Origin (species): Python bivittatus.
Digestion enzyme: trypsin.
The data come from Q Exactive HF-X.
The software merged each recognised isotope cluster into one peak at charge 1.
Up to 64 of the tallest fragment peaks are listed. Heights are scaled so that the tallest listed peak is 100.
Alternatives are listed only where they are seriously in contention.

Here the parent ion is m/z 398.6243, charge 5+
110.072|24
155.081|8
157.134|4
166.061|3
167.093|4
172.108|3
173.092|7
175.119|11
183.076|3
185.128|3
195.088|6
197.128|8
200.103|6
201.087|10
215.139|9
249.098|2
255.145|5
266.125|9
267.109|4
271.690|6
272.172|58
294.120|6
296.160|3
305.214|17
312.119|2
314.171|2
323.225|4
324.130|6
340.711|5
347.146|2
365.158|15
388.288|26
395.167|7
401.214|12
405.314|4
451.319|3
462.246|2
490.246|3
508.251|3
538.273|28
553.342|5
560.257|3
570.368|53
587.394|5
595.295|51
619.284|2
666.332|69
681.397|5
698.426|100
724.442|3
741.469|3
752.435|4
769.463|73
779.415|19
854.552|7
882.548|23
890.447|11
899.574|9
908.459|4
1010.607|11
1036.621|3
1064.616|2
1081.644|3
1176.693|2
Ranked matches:
#1 K(tmtpro)HQALQAEIAGHEPR: 95%
#2 (tmtpro)-KHQALQAEIAGHEPR: 5%
These differ only in where the modification sits.
Modified residues: a TMTpro tag on K1 | Theoretical neutral mass: 1988.0876 Da | Cleavages seen: 13 of 14 | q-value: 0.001 | Taxon: Python bivittatus | Neutral mass: 1988.085 Da | Order taken from the database: K1-H2
Peaks accounted for, taking the likeliest candidate:
ion	m/z
imm. H	110.07
internal-AL-CO	157.13
internal-GH-CO	167.09
internal-QA-CO	172.11
internal-AE-CO	173.09
y1	175.12
internal-AE-H2O	183.08
internal-AL	185.13
internal-GH	195.09
internal-QA	200.10
internal-AE	201.09
internal-HE-H2O	249.10
y2-NH3	255.15
internal-HQ	266.13
internal-HE	267.11
y2	272.17
internal-AEI-H2O	296.16
whole tag	305.21
internal-AEI	314.17
internal-GHE	324.13
b3-H2O++	340.71
internal-AGHE	395.17
y3	401.21
a1	405.31
y4	538.27
b2-NH3	553.34
b2	570.37
y5	595.30
y6	666.33
b3-NH3	681.40
b3	698.43
a4	741.47
b4-NH3	752.44
b4	769.46
y7	779.42
a5	854.55
b5	882.55
y8-H2O	890.45
y8	908.46
b6	1010.61
b7-NH3	1064.62
b7	1081.64